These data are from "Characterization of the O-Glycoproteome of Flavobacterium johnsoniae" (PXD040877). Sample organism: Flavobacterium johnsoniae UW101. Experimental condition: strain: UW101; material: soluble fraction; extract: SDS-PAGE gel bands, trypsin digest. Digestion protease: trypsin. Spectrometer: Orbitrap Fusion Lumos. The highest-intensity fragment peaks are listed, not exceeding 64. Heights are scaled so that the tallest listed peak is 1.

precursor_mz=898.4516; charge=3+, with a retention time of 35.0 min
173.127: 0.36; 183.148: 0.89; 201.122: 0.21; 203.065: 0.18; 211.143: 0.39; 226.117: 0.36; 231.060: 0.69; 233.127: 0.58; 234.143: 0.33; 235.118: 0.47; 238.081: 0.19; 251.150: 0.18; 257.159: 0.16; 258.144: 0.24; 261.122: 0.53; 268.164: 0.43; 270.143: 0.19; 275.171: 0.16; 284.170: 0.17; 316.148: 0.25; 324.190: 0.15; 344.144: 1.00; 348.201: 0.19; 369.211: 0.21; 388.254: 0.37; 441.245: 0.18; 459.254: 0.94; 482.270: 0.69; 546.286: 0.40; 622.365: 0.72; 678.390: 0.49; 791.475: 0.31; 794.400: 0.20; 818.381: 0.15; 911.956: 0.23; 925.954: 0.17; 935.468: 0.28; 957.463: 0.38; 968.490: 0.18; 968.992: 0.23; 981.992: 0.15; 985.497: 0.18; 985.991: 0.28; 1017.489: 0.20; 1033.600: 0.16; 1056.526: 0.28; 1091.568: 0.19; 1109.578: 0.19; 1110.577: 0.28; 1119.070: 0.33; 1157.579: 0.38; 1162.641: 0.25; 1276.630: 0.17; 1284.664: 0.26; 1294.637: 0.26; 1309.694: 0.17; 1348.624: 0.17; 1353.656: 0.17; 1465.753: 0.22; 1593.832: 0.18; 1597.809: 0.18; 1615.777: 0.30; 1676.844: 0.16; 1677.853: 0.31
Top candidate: DDLIGPIFNDKLQDRW[Oxidation]EPHLQK
Certainty: fair, 70%
Identified fragments: 344.14 b3; 622.37 y5; 231.06 b2; 268.16 IGP internal; 546.29 y8-18^2; 388.25 y3; 1119.07 y18^2; 935.47 y7-18; 316.15 a3; 258.14 y2-17; 911.96 y14^2; 1465.75 y11; 1109.58 y8; 1091.57 y8-18; 348.20 PHL internal; 1593.83 y12; 985.50 b9; 203.07 a2; 275.17 y2; 257.16 y2-18